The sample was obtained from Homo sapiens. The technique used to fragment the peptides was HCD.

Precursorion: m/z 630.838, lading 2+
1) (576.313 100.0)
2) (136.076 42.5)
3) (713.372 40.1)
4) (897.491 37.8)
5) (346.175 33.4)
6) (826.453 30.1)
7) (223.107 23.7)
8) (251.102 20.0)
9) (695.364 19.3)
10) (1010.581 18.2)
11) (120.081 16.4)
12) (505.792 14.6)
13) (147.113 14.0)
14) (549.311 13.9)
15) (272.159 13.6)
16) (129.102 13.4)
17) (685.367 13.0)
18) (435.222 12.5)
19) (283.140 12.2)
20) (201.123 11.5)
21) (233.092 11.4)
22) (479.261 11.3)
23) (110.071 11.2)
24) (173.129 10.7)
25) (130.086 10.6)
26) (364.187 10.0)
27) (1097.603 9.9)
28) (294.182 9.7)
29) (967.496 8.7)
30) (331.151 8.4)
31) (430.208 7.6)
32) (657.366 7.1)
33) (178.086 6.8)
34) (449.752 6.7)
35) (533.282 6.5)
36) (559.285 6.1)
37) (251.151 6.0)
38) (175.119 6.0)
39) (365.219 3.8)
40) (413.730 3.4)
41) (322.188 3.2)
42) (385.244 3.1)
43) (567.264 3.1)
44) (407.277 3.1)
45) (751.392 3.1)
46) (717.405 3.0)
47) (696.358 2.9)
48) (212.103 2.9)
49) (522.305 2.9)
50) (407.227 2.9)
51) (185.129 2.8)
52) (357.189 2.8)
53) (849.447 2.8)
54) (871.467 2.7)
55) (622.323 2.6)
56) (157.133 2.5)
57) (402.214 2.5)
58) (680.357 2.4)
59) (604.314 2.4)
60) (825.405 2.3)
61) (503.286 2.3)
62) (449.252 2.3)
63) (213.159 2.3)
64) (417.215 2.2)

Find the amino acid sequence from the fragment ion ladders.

The neutral mass of the precursor (m/z 630.838, 2+) is 1259.661 Da.

We read the y series from the C-terminus, starting from water plus a proton (19.018):
y1 147.113: +128.095 = K
y2 294.182: +147.069 = F
y3 365.219: +71.037 = A
y4 479.261: +114.042 = N
y5 576.313: +97.052 = P
y6 713.372: +137.059 = H
y7 826.453: +113.081 = L/I
y8 897.491: +71.038 = A
y9 1010.581: +113.090 = L/I
y10 1097.603: +87.022 = S
The gap from the last y ion to the whole peptide (MH+) is 163.07, which corresponds to Y

The b ladder begins at 1.007 (a proton) and is read from the N-terminus:
b2 251.102: +250.095 = a gap that could be S + Y
b3 364.187: +113.085 = L/I
b4 435.222: +71.035 = A
b6 685.367: +250.145 = a gap that could be H + L/I
b? 967.496: +282.129 = a gap that this step does not resolve
The whole peptide (MH+ - H2O) lies 275.16 above the last b ion, matching a gap that could be F + K

The peptide assignment is YSLALHPNAFK, for which the calculated mass is 1259.666 Da. Note that the steps do not separate L from I.

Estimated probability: 0.99
Marked peaks: 110.07: imm H, 120.08: imm F, 129.10: y1-H2O, 130.09: y1-NH3, 136.08: imm Y, 147.11: y1, 157.13: int. LA-CO, 173.13: int. SL-CO, 185.13: int. LA, 201.12: int. SL, 212.10: int. PN, 223.11: a2, 233.09: b2-H2O, 251.10: b2, 251.15: int. LH, 272.16: int. SLA, 283.14: int. PNA, 294.18: y2, 322.19: int. ALH, 346.18: b3-H2O, 357.19: y6++, 364.19: b3, 365.22: y3, 385.24: int. SLAL, 407.23: a4, 413.73: y7++, 417.22: b4-H2O, 430.21: int. PNAF, 435.22: b4, 449.25: y8++, 479.26: y4, 505.79: y9++, 549.31: y10++, 559.29: y5-NH3, 576.31: y5, 622.32: precursor-NH3++, 657.37: a6, 685.37: b6, 713.37: y6, 826.45: y7, 897.49: y8, 967.50: b9, 1010.58: y9, 1097.60: y10